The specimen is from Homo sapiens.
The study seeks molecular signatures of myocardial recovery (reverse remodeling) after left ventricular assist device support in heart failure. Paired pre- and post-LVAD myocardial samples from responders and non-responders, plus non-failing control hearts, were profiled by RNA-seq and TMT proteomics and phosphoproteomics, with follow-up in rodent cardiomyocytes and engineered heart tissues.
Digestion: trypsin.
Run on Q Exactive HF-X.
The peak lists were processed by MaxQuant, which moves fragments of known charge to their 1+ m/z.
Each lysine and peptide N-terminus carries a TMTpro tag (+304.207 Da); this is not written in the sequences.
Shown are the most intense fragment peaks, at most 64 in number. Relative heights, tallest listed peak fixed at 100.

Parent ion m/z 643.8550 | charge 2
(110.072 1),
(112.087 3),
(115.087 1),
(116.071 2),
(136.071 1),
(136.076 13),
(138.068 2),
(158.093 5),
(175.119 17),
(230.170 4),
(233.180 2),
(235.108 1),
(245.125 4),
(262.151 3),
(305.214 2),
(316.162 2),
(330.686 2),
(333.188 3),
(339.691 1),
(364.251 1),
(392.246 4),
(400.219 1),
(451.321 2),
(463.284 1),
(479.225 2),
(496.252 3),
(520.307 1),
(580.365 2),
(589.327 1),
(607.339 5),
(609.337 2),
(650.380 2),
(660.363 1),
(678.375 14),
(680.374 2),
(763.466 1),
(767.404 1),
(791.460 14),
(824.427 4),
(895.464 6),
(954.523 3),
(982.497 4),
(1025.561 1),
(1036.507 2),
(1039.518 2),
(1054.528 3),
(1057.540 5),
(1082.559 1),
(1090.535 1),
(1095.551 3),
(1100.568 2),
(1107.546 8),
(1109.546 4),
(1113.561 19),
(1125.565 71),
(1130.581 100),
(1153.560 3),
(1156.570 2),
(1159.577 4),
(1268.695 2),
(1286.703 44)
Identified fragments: [(1286.70, "parent"), (175.12, "y1"), (678.38, "b5"), (791.46, "b6"), (136.08, "imm. Y"), (895.46, "y9"), (158.09, "y1-NH3"), (607.34, "b4"), (824.43, "y8"), (392.25, "b1"), (245.13, "y2-NH3"), (112.09, "imm. R-NH3"), (954.52, "b7"), (496.25, "y4"), (333.19, "y3"), (262.15, "y2"), (316.16, "y3-NH3"), (305.21, "whole tag"), (479.23, "y4-NH3"), (680.37, "y6"), (609.34, "y5"), (650.38, "a5"), (767.40, "y7"), (660.36, "b5-H2O"), (589.33, "b4-H2O"), (364.25, "a1"), (1025.56, "b8"), (763.47, "a6"), (463.28, "b2"), (520.31, "b3")]
Matches:
- SAGSALYASR 99%
PTMs: only the fixed ones
Formula: C49[13C]7H92N14[15N]2O18
Calculated mass: 1285.6951 Da
Intensity explained: 39%
Protein match: Mannose-1-phosphate guanylyltransferase regulatory subunit alpha (GMPPA, Q96IJ6)
Position in protein: 250-259
Organism: Homo sapiens
Order not shown by the fragments: none